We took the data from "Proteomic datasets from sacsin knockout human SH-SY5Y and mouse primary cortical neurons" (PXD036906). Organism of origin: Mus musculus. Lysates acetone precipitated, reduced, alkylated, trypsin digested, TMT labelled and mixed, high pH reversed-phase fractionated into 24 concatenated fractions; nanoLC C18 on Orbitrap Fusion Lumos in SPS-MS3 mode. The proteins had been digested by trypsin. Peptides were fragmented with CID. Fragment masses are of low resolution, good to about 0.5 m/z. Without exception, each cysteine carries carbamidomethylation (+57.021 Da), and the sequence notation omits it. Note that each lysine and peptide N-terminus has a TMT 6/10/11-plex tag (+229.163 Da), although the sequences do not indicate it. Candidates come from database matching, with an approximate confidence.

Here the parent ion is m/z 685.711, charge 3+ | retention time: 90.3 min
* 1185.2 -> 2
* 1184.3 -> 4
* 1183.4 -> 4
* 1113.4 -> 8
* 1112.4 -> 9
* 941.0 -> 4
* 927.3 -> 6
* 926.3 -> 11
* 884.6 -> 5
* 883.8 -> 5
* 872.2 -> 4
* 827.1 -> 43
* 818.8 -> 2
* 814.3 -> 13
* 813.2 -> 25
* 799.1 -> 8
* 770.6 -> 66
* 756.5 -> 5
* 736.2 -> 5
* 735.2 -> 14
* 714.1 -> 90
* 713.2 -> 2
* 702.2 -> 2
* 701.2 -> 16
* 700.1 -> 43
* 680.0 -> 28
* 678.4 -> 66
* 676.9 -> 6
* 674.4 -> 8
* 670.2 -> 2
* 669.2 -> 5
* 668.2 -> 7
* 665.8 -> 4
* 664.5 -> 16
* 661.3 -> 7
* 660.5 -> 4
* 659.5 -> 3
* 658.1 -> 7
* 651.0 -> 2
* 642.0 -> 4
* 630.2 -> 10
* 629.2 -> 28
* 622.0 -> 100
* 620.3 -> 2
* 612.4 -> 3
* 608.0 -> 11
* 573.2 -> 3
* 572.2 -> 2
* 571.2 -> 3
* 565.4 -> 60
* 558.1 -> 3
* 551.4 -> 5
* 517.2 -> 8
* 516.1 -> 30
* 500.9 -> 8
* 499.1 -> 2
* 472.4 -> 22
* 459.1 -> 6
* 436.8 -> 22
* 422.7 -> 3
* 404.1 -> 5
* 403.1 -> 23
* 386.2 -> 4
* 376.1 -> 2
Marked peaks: 403.1 (y3 +NNR), 516.1 (y4 +L), 629.2 (y5 +L), 700.1 (y6 +A), 813.2 (y7 +L), 926.3 (y8 +L), 1112.4 (y10 +GE), 1183.4 (y11 +A), 799.1 (y14^2 +LYH), 459.1 (b2 +ND), 735.2 (b4 +LY), 872.2 (b5 +H), 436.8 (b5^2), 472.4 (b6^2 +A), 565.4 (b8^2 +GE), 622.0 (b9^2 +L), 678.4 (b10^2 +L), 714.1 (b11^2 +A), 770.6 (b12^2 +L), 827.1 (b13^2 +L), 883.8 (b14^2 +N), 941.0 (b15^2 +N), 680.0 (parent-18^3), 404.1 (y3+i), 517.2 (y4+i), 630.2 (y5+i), 701.2 (y6+i), 736.2 (b4+i), 814.3 (y7+i), 927.3 (y8+i)
Assignment: NDLYHAGELLALLNNR
Reliability: 0.99
Modifications: only the fixed ones | Share of listed intensity explained: 83% | Cleavages seen: 12 of 15 | Protein match: Acid-sensing ion channel 1 (Asic1, Q6NXK8) | Residues: 106-121 | Residues the ladder does not order: N1-D2, L3-Y4, G7-E8